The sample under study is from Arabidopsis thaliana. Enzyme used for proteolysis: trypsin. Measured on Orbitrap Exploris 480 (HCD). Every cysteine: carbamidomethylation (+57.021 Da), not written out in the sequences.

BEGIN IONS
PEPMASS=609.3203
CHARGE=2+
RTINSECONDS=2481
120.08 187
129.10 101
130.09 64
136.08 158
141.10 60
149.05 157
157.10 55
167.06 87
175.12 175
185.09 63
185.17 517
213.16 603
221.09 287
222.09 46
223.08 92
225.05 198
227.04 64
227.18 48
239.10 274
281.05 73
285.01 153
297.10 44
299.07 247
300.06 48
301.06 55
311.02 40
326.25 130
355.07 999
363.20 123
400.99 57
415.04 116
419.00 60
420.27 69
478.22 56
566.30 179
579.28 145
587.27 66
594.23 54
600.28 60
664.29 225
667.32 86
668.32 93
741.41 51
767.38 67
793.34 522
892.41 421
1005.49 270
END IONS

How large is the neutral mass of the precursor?
The m/z less the proton mass (1.00728), all multiplied by 2, is 1216.626 Da.

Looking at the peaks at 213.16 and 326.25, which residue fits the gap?
Measured gap 113.09 versus residue mass 113.08: a match to leucine or isoleucine (L/I).

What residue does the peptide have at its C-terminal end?
R, that is, arginine.

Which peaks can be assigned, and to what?
175.12 [y1], 363.20 [y3], 478.22 [y4], 664.29 [y6], 793.34 [y7], 892.41 [y8], 1005.49 [y9], 213.16 [b2], 326.25 [b3], 185.17 [a2]

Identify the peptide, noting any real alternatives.
* VLLVEADDSTR (prob. 99%)

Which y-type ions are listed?
y1, y3, y4, y6, y7, y8 and y9.

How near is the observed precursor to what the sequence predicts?
The mass error is -3.2 ppm, as the calculated m/z is 609.3222.

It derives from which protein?
Two-component response regulator-like APRR5 (APRR5, Q6LA42), residues 52 to 62; it is shared, with other genes numbering 3.